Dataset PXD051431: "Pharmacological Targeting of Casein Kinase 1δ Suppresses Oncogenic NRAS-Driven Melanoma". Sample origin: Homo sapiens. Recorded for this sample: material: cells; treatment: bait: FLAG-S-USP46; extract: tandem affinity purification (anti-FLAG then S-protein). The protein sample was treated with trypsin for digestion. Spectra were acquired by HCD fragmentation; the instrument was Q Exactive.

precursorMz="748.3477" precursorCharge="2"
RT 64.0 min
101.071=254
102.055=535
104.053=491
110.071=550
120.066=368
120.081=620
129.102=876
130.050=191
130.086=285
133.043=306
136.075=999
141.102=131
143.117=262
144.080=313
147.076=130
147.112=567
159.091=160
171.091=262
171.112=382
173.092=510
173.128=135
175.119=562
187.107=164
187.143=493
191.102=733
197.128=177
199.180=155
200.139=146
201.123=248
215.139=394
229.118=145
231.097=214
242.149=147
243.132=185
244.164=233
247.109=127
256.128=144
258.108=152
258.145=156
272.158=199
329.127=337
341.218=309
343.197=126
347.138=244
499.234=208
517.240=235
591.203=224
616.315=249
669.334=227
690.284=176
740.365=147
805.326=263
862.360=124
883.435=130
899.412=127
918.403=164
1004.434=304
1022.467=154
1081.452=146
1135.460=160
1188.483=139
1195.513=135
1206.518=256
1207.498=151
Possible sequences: {"VSC[+57.0215]LGVTDDGMAVAT": 0.99}
Precursor mass error: +7.6 ppm
Intensity explained: 34%
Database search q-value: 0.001
Measured neutral mass: 1494.681 Da
Peptide ends: one end was not made by the enzyme
Order taken from the database: V1-S2, L4-G5, T7-G10
Fragment matches:
y2: 191.102
y1-H2O: 102.055
y2-H2O: 173.092
imm(M): 104.053
y1: 120.066
b3-H2O: 329.127
imm(C(cam)): 133.043
b10: 1004.434
b12: 1206.518
b6: 616.315
b3: 347.138
b5: 517.240
b5-H2O: 499.234
y3-H2O: 272.158
b2: 187.107
b11: 1135.460
GVT internal: 258.145
AVA internal: 242.149
b12-H2O: 1188.483
y4-H2O: 343.197
y9-H2O: 862.360